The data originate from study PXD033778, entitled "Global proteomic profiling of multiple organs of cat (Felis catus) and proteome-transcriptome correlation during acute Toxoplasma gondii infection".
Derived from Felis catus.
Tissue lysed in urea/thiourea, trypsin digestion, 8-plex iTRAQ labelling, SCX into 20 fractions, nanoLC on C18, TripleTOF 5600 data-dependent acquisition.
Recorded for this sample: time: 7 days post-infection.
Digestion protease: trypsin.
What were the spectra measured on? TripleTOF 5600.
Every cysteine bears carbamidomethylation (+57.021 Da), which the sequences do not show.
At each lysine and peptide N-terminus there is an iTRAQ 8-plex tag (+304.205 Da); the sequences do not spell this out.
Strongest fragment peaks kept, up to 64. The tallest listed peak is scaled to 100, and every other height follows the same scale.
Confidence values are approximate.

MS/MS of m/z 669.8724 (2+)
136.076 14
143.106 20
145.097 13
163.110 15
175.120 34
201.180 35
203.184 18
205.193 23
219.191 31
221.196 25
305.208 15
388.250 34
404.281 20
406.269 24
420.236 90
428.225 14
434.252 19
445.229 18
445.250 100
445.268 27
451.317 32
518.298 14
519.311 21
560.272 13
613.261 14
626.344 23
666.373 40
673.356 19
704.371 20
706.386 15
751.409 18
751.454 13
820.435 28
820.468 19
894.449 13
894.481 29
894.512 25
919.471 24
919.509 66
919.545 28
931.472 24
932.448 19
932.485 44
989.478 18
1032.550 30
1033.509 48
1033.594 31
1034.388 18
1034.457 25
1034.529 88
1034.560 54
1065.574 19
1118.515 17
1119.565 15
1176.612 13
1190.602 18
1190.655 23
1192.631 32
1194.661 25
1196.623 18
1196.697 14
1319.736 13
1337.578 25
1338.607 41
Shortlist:
  DVFIDGGGVR, almost certain
Error: +4.2 ppm | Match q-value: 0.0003 | Protein's organism: Felis catus | Precursor neutral mass: 1337.730 Da
Identified fragments: y5 = 445.250, b1 = 420.236, y9 = 919.509, b3 = 666.373, y1 = 175.120, b5 = 894.481, y8 = 820.435, b2 = 519.311, y7 = 673.356, y5-NH3 = 428.225, y6 = 560.272